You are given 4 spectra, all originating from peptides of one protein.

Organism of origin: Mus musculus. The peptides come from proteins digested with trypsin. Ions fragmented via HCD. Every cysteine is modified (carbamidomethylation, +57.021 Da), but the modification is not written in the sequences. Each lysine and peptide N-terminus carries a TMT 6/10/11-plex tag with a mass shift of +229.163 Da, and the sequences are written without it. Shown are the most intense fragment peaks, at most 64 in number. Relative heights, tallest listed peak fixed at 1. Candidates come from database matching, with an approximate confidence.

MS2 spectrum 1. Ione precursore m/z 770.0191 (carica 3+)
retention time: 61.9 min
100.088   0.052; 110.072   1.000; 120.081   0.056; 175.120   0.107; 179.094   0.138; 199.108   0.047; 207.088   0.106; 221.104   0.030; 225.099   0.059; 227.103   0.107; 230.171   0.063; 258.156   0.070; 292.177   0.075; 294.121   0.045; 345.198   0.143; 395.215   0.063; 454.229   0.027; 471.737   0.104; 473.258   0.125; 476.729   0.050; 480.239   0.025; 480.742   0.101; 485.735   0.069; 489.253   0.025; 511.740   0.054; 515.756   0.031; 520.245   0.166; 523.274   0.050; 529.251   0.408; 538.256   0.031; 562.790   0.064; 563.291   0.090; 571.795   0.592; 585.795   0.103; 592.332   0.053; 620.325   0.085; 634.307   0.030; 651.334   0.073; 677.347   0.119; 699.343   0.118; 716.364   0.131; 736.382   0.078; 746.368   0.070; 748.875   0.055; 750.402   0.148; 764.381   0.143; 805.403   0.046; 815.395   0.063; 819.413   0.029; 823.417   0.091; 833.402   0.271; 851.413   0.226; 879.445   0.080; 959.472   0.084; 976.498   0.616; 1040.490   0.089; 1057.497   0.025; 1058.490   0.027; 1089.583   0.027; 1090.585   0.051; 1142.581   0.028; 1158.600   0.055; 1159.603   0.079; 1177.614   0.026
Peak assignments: 175.120 y1+ | 1040.490 y8+ | 345.198 b1+ | 473.258 b2+ | 620.325 b3+ | 677.347 b4+ | 764.381 b5+ | 851.413 b6+ | 258.156 y2-CH4SO+ | 395.215 y3-CH4SO+ | 523.274 y4-CH4SO+ | 651.334 y5-CH4SO+ | 750.402 y6-CH4SO+ | 879.445 y7-CH4SO+ | 976.498 y8-CH4SO+ | 1089.583 y9-CH4SO+ | 746.368 b5-H2O+ | 833.402 b6-H2O+ | 485.735 b7-H2O++ | 1057.497 b8-H3PO4+ | 529.251 b8-H3PO4++ | 585.795 b9-H3PO4++ | 592.332 a3+ | 736.382 a5+ | 823.417 a6+ | 199.108 internal PE-CO | 207.088 internal SH-H2O | 225.099 internal SH | 227.103 internal PE | 454.229 internal PEVQ | 110.072 Imm-H | 120.081 Imm-F | 230.171 cleaved tag
Rank 1: DQFGSSHS[+79.9663]LPEVQQHM[+15.9949]R
Conf.: 0.90
Other possibilities: DQFGSS[+79.9663]HSLPEVQQHM[+15.9949]R, 0.05

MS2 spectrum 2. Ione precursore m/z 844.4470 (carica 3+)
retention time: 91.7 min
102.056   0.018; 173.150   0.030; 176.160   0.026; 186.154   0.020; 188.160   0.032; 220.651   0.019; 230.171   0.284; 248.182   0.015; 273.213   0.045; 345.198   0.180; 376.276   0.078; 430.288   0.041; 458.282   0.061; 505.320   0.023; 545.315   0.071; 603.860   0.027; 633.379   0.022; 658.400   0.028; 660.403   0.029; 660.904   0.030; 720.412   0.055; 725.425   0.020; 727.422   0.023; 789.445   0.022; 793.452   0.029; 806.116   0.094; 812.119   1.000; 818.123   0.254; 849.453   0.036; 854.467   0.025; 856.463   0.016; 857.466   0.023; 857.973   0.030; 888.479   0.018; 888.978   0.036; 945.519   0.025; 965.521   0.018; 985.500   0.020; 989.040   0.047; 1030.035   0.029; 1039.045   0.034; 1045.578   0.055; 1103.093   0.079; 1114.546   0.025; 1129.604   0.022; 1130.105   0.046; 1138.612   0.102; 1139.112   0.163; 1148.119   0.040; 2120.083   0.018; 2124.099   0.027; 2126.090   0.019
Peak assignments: 376.276 y1+ | 505.320 y2+ | 633.379 y3+ | 720.412 y4+ | 849.453 y5+ | 603.860 y6++ | 660.403 y7++ | 789.445 y9++ | 345.198 b1+ | 458.282 b2+ | 545.315 b3+ | 658.400 b4+ | 888.479 y11-H3PO4++ | 727.422 b5-H3PO4+ | 856.463 b6-H3PO4+ | 985.500 b7-H3PO4+ | 1114.546 b8-H3PO4+ | 857.466 b11-H3PO4++ | 430.288 a2+ | 102.056 Imm-E | 230.171 cleaved tag | 660.904 y7++ isotope | 857.973 b11-H3PO4++ isotope | 888.978 y11-H3PO4++ isotope
Rank 1: DISIS[+79.9663]EEEIKESQEK
Conf.: 0.99
Other possibilities: none found

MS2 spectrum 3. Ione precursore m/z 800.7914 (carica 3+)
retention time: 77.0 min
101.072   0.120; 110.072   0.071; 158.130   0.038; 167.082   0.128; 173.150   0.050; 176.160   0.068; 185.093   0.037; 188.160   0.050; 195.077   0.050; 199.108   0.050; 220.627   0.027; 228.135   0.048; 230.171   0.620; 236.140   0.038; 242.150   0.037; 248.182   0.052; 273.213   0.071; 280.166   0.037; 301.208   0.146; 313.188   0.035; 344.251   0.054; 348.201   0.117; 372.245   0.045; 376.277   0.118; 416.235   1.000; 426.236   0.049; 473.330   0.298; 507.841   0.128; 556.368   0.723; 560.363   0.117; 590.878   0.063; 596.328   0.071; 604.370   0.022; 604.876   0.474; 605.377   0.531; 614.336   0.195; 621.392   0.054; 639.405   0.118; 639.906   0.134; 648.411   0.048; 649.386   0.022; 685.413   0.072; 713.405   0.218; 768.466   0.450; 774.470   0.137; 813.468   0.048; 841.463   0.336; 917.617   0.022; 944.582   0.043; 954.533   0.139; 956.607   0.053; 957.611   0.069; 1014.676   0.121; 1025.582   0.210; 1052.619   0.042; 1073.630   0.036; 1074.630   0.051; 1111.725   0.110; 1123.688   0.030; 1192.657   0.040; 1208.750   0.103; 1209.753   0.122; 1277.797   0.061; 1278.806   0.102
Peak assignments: 376.277 y1+ | 473.330 y2+ | 560.363 y3+ | 917.617 y4+ | 1014.676 y5+ | 507.841 y5++ | 1111.725 y6+ | 556.368 y6++ | 301.208 b1+ | 416.235 b2+ | 614.336 b4+ | 713.405 b5+ | 841.463 b6+ | 1025.582 b8+ | 590.878 y7-H3PO4++ | 1277.797 y8-H3PO4+ | 639.405 y8-H3PO4++ | 596.328 b4-H2O+ | 273.213 a1+ | 685.413 a5+ | 813.468 a6+ | 167.082 internal SP-H2O | 185.093 internal SP | 199.108 internal PT | 228.135 internal VQ | 242.150 internal QL | 313.188 internal QLA | 426.236 internal PTVQ | 101.072 Imm-Q | 230.171 cleaved tag | 639.906 y8-H3PO4++ isotope
Rank 1: ADPTVQLAPS[+79.9663]PPKSPK
Conf.: 0.99
Other possibilities: none found

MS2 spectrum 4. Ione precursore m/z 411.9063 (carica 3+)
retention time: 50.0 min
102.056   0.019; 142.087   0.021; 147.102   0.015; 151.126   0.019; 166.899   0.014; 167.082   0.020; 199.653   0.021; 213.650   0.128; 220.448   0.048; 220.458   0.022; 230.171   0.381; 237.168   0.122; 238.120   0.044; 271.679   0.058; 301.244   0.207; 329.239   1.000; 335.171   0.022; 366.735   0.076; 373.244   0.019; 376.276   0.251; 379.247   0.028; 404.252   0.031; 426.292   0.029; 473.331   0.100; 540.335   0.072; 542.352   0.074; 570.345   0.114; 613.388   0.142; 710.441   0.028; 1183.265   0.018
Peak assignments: 376.276 y1+ | 473.331 y2+ | 237.168 y2++ | 329.239 b1+ | 426.292 b2+ | 542.352 y3-H3PO4+ | 271.679 y3-H3PO4++ | 613.388 y4-H3PO4+ | 710.441 y5-H3PO4+ | 404.252 y6-H3PO4++ | 301.244 a1+ | 379.247 p-H3PO4+++ | 230.171 cleaved tag
Rank 1: VPPAS[+79.9663]PK
Conf.: 0.99
Other possibilities: none found

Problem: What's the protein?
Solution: Protein piccolo (Pclo, Q9QYX7).